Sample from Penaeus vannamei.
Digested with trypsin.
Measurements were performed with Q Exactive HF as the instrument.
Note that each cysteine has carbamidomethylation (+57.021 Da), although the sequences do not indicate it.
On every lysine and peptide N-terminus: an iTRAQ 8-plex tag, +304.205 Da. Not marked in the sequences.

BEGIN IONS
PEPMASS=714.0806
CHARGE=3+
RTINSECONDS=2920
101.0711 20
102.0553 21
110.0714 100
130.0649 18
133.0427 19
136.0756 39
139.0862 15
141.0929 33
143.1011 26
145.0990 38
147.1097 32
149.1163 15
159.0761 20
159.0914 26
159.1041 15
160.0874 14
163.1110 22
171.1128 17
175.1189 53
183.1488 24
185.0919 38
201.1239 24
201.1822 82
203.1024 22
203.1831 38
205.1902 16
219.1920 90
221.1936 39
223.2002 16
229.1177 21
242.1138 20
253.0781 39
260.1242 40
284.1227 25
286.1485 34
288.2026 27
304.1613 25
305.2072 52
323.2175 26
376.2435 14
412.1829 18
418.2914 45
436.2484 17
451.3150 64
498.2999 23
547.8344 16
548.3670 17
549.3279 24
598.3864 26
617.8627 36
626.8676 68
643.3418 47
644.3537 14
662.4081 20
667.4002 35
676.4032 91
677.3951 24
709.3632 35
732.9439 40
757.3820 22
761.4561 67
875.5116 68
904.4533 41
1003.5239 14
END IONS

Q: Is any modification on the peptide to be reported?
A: No reportable modification.

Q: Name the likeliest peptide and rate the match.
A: KEEVGTVIGIDLGTT
Est. probability: 0.99
Next best: nothing close

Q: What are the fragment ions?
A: 498.30 [b3 2+] | 547.83 [b4 2+] | 626.87 [b6 2+] | 676.40 [b7 2+] | 732.94 [b8 2+] | 761.46 [b9 2+] | 875.51 [b11 2+] | 102.06 [y1-H2O] | 203.10 [y2-H2O] | 260.12 [y3-H2O] | 617.86 [b6-H2O 2+] | 667.40 [b7-H2O 2+]

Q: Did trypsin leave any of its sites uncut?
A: 1 skipped, after K1.

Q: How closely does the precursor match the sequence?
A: Error in ppm: -2.3 (calculated m/z 714.0822).

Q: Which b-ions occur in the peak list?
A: b3, b4, b6, b7, b8, b9 and b11.